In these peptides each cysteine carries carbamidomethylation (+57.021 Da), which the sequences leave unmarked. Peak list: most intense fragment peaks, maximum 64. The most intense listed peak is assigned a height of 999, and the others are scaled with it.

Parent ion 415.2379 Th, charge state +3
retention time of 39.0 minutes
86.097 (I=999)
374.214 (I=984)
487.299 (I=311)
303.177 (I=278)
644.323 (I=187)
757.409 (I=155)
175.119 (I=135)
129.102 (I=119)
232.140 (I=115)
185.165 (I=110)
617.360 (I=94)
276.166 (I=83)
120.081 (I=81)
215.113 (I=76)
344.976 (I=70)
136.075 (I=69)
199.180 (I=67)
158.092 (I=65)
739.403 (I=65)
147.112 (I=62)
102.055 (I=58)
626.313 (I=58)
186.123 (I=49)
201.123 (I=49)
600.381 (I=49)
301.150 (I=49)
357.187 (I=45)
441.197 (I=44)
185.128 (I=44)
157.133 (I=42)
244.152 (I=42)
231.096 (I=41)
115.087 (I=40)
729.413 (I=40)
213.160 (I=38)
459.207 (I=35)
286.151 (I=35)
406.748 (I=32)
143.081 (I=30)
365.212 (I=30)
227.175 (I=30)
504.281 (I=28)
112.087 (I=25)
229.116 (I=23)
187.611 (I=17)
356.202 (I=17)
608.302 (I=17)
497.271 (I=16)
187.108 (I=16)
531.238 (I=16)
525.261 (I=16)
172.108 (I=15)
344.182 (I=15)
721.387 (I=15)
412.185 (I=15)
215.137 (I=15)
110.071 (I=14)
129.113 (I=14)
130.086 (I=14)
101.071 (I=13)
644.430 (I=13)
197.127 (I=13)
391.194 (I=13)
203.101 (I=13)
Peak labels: immonium L/I at 86.097 | immonium E at 102.055 | immonium R-NH3 at 112.087 | internal-AA-CO at 115.087 | immonium R at 129.113 | internal-AA at 143.081 | internal-IA-CO at 157.133 | y1-NH3 at 158.092 | y1 at 175.119 | internal-IA at 185.128 | b2 at 186.123 | y4^2+ at 187.611 | internal-IT-H2O at 197.127 | internal-LI-CO at 199.180 | internal-DI-CO at 201.123 | internal-TE-CO at 203.101 | y2-NH3 at 215.113 | internal-IT at 215.137 | internal-LI at 227.175 | internal-DI at 229.116 | internal-TE at 231.096 | y2 at 232.140 | y5^2+ at 244.152 | y3-NH3 at 286.151 | b3 at 301.150 | y3 at 303.177 | internal-ITE at 344.182 | y4-H2O at 356.202 | y4-NH3 at 357.187 | y7^2+ at 365.212 | y4 at 374.214 | internal-DITE at 459.207 | y5 at 487.299 | b5-H2O at 497.271 | y6 at 600.381 | b6-H2O at 626.313 | b6 at 644.323 | a7 at 729.413 | b7-H2O at 739.403 | b7 at 757.409
Putative peptide: GKDITELIAAGR
Certainty: tentative
Other candidates: GKDLTELIAAGR, tentative
These differ only by I and L, which have the same mass.

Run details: Peptides were produced with trypsin as the protease. Note that the instrument was Q Exactive HF.